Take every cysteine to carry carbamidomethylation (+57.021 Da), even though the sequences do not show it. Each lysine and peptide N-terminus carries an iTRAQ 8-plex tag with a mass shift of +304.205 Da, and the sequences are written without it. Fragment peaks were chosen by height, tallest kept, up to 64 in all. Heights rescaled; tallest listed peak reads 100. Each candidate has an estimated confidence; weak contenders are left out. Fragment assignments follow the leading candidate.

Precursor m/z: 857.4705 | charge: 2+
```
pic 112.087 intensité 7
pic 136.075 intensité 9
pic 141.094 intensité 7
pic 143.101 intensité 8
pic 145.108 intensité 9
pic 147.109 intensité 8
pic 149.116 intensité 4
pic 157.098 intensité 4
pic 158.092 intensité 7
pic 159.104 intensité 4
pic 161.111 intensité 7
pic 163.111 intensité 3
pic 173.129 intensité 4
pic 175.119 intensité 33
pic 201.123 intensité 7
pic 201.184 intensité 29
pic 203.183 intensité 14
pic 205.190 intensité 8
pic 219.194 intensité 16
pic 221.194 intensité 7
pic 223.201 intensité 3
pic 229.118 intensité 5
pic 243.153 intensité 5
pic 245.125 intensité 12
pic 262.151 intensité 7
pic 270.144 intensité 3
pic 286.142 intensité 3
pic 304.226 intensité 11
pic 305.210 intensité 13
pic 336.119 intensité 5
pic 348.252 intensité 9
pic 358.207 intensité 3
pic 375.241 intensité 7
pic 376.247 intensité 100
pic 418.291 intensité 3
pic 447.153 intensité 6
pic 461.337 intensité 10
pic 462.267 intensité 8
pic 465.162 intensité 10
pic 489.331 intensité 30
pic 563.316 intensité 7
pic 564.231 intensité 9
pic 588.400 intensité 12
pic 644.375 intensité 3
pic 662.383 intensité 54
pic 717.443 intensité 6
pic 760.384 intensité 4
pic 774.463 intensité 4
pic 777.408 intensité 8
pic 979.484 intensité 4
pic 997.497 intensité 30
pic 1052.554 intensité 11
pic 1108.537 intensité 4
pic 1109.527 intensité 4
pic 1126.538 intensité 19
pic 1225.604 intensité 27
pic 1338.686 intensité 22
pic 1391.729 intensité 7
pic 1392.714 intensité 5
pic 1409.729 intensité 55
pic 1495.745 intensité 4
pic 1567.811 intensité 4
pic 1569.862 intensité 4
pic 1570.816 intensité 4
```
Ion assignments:
* 175.119 = y1 +R
* 262.151 = y2 +S
* 462.267 = y4 +SL
* 563.316 = y5 +T
* 662.383 = y6 +V
* 777.408 = y7 +D
* 997.497 = y9 +GY
* 1126.538 = y10 +E
* 1225.604 = y11 +V
* 1338.686 = y12 +I
* 376.247 = b1 +A
* 489.331 = b2 +I
* 588.400 = b3 +V
* 717.443 = b4 +E
* 774.463 = b5 +G
* 1052.554 = b7 +YD
* 158.092 = y1-17
* 245.125 = y2-17
* 358.207 = y3-17
* 644.375 = y6-18
* 760.384 = y7-17
* 979.484 = y9-18
* 1108.537 = y10-18
* 348.252 = a1
* 461.337 = a2
* 173.129 = internal VT-28
* 201.123 = internal VT
* 229.118 = internal VE
* 286.142 = internal VEG
* 336.119 = internal GYD
* 465.162 = internal EGYD
* 112.087 = imm. R-17
* 136.075 = imm. Y
* 305.210 = whole tag
Ranked matches:
#1 AIVEGYDVTSLSR, 99%
Mods: only the fixed ones
Matched intensity: 65%
Cleavages seen: 11 of 12
Organism: Phaeodactylum tricornutum
Precursor neutral mass: 1712.926 Da
Residues the ladder does not order: S10-L11

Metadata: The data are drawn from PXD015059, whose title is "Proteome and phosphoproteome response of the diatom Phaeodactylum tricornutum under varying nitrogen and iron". Sample: Phaeodactylum tricornutum. Enzyme used for proteolysis: trypsin. Mass spectrometer: LTQ Orbitrap Velos.